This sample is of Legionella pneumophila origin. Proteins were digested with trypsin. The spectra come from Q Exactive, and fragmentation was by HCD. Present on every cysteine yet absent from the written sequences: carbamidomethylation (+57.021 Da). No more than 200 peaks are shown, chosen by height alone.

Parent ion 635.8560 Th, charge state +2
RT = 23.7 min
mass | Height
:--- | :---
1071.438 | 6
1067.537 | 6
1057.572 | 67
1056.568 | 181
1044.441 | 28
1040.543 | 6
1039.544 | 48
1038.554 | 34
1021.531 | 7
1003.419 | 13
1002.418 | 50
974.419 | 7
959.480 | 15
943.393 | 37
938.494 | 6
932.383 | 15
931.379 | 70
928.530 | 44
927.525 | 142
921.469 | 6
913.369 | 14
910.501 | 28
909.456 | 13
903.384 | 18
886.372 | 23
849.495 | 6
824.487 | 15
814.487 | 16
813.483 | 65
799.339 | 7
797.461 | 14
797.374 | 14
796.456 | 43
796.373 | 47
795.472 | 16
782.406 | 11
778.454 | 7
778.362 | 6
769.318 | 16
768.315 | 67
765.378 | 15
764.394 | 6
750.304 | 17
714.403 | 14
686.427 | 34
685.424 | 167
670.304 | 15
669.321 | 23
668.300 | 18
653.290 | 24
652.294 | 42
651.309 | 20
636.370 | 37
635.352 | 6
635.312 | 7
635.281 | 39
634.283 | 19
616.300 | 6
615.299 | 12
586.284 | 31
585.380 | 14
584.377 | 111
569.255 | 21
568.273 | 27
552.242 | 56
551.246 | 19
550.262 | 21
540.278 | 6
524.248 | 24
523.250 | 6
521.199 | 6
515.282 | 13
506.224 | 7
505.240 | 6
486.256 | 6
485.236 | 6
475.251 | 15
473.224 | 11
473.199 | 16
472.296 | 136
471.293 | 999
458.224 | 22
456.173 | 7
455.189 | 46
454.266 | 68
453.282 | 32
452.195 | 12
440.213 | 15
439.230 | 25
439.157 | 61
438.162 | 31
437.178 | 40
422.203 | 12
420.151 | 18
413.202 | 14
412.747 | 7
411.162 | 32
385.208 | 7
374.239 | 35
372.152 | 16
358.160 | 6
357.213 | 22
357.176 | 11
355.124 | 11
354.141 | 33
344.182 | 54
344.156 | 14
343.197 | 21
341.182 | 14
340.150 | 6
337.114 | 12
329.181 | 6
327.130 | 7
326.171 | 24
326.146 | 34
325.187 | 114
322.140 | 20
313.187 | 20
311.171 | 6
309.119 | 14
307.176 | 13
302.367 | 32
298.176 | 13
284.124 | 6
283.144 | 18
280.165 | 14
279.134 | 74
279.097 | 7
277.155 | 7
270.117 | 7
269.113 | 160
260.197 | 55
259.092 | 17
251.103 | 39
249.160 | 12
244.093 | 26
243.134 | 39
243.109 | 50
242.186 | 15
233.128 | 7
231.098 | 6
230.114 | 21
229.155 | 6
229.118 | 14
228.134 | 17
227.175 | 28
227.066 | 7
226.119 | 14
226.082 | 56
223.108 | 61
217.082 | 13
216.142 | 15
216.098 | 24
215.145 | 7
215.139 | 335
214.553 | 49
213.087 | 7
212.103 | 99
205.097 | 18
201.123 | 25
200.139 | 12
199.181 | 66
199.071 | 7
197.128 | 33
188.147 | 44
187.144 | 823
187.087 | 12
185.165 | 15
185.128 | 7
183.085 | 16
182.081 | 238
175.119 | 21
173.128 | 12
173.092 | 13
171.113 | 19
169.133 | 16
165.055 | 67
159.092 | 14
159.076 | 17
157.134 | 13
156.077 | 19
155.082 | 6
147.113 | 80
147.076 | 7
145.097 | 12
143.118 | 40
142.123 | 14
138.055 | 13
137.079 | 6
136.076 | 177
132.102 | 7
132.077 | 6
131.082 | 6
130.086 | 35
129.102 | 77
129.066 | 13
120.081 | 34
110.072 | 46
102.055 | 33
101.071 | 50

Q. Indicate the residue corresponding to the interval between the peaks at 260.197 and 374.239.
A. The residue matching the gap of 114.042 is asparagine (N), residue mass 114.043.

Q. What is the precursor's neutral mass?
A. Multiplying (m/z − 1.00728) by 2 gives a neutral mass of 1269.697 Da.

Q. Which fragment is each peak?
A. 101.071: immonium Q | 102.055: immonium E | 129.102: y1-H2O+ | 130.086: y1-NH3+ | 147.113: y1+ | 187.144: a2+ | 188.147: a2+ isotope | 197.128: b2-H2O+ | 200.139: int NL-CO | 212.103: int PN | 215.139: b2+ | 216.098: int EN-CO | 216.142: b2+ isotope | 226.082: int EN-H2O | 228.134: int NL | 230.114: int QT | 242.186: y2-H2O+ | 243.109: int NQ | 243.134: int LE | 244.093: int EN | 260.197: y2+ | 325.187: int IPN | 326.146: int NQT-H2O | 326.171: b3-H2O+ | 343.197: int QTI | 344.156: int NQT | 344.182: b3+ | 354.141: int ENQ-H2O | 357.176: int LEN | 357.213: y3-NH3+ | 372.152: int ENQ | 374.239: y3+ | 440.213: b4-H2O+ | 453.282: y4-H2O+ | 454.266: y4-NH3+ | 458.224: b4+ | 471.293: y4+ | 472.296: y4+ isotope | 473.199: int ENQT | 485.236: int LENQ | 568.273: b5-H2O+ | 569.255: b5-NH3+ | 584.377: y5+ | 585.380: y5+ isotope | 586.284: b5+ | 669.321: b6-H2O+ | 670.304: b6-NH3+ | 685.424: y6+ | 686.427: y6+ isotope | 782.406: b7-H2O+ | 795.472: y7-H2O+ | 796.456: y7-NH3+ | 797.461: y7-NH3+ isotope | 813.483: y7+ | 814.487: y7+ isotope | 910.501: y8-NH3+ | 927.525: y8+ | 928.530: y8+ isotope | 1038.554: y9-H2O+ | 1039.544: y9-NH3+ | 1040.543: y9-NH3+ isotope | 1056.568: y9+ | 1057.572: y9+ isotope

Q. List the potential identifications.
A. TLENQTIPNLK (99%)

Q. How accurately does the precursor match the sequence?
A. The error is +3.6 ppm, given a calculated m/z of 635.8537.